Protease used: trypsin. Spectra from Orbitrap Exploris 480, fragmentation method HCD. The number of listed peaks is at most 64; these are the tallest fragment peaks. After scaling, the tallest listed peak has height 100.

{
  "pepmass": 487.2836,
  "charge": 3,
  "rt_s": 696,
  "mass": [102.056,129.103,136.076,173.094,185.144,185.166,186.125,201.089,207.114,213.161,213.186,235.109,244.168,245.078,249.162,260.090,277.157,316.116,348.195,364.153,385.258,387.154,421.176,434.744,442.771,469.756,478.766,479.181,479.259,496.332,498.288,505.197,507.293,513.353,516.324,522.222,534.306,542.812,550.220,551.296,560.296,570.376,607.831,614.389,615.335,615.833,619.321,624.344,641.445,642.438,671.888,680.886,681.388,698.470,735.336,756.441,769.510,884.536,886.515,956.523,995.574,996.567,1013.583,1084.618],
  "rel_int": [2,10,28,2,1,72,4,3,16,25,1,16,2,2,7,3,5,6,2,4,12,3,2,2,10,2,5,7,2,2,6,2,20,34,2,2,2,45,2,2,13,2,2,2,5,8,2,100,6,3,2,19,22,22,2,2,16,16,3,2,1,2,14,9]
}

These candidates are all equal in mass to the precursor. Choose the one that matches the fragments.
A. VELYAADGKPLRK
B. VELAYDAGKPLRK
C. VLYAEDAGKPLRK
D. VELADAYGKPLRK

Answer: C
b and y ions with a match: 6 for A, 8 for B, 14 for C and 4 for D.

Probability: 0.99
What each peak is: 102.056: Imm-E; 129.103: y1-H2O+; 136.076: Imm-Y; 173.094: int AE-CO; 185.166: a2+; 186.125: int GK; 201.089: int AE; 207.114: int YA-CO; 213.161: b2+; 235.109: int YA; 245.078: int ED; 249.162: int LY-CO; 277.157: int LY; 316.116: int AED; 348.195: int LYA; 364.153: int YAE; 385.258: y7++; 387.154: int AEDA; 442.771: y8++; 479.181: int YAED; 496.332: y4-NH3+; 498.288: y9-H2O++; 507.293: y9++; 513.353: y4+; 542.812: y10++; 615.335: y11-H2O++; 615.833: y11-NH3++; 624.344: y11++; 641.445: y5+; 680.886: y12++; 681.388: y12++ isotope; 698.470: y6+; 769.510: y7+; 884.536: y8+; 995.574: y9-H2O+; 1013.583: y9+; 1084.618: y10+